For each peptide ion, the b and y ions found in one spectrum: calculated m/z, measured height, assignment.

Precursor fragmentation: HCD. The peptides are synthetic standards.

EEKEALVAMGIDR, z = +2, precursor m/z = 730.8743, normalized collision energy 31
175.119: 320 y1
259.092: 50 b2
290.146: 50 y2
387.187: 60 b3
403.230: 30 y3
460.251: 230 y4
516.230: 220 b4
587.267: 140 b5
591.292: 310 y5
601.832: 420 y11++
662.329: 979 y6
666.353: 80 y12++
700.351: 110 b6
761.397: 999 y7
799.420: 60 b7
870.457: 30 b8
874.482: 649 y8
945.519: 829 y9
1001.497: 20 b9
1074.561: 639 y10
1171.603: 10 b11
1202.656: 80 y11
1286.630: 20 b12

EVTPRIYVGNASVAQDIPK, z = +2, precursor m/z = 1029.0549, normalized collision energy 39
147.113: 270 y1
229.118: 90 b2
244.166: 999 y2
330.166: 40 b3
357.250: 60 y3
472.277: 20 y4
565.304: 50 b10++
583.320: 60 b5
600.822: 60 b11++
671.372: 30 y6
696.404: 30 b6
859.467: 80 b7
958.536: 130 b8
1015.557: 120 b9
1129.600: 90 b10
1200.637: 70 b11
1287.669: 190 b12
1386.738: 70 b13
1457.775: 90 b14
1700.860: 509 b16

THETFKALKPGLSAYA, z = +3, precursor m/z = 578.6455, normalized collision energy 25
235.106: 20 b4++
239.114: 170 b2
253.118: 340 y2
324.155: 20 y3
368.156: 70 b3
372.687: 20 b6++
408.206: 30 b7++
464.748: 70 b8++
469.204: 20 b4
495.785: 10 y10++
528.795: 100 b9++
616.273: 30 b5
662.375: 70 b12++
678.346: 50 y7
683.890: 10 y13++
705.891: 90 b13++
741.409: 999 b14++
744.367: 40 b6
748.411: 90 y14++
806.441: 20 y8
815.405: 20 b7
822.941: 200 b15++
919.525: 20 y9
928.489: 60 b8
990.562: 20 y10

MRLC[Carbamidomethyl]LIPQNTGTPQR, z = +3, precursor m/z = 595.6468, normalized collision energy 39
175.119: 709 y1
201.120: 120 b3++
281.135: 90 b4++
288.149: 100 b2
303.178: 70 y2
400.230: 440 y3
401.233: 140 b3
499.754: 50 y9++
501.278: 100 y4
558.299: 519 y5
561.264: 769 b4
659.347: 380 y6
674.348: 999 b5
773.390: 689 y7
787.432: 769 b6
901.449: 200 y8
998.501: 509 y9
1012.543: 60 b8
1111.585: 30 y10

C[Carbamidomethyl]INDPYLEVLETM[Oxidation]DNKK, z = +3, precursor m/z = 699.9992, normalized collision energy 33
147.113: 450 y1
274.122: 746 b2
275.208: 98 y2
376.684: 70 y6++
388.165: 295 b3
389.251: 281 y3
441.205: 84 y7++
497.747: 225 y8++
503.192: 267 b4
504.278: 239 y4
547.282: 113 y9++
600.245: 169 b5
611.803: 113 y10++
651.313: 225 y5
668.345: 239 y11++
749.877: 42 y12++
752.361: 647 y6
763.308: 549 b6
798.403: 999 y13++
855.916: 127 y14++
876.392: 183 b7
881.403: 859 y7
912.938: 239 y15++
994.487: 830 y8
1005.435: 338 b8
1093.556: 408 y9
1104.503: 98 b9
1222.598: 492 y10
1335.682: 155 y11
1498.746: 56 y12
1595.799: 56 y13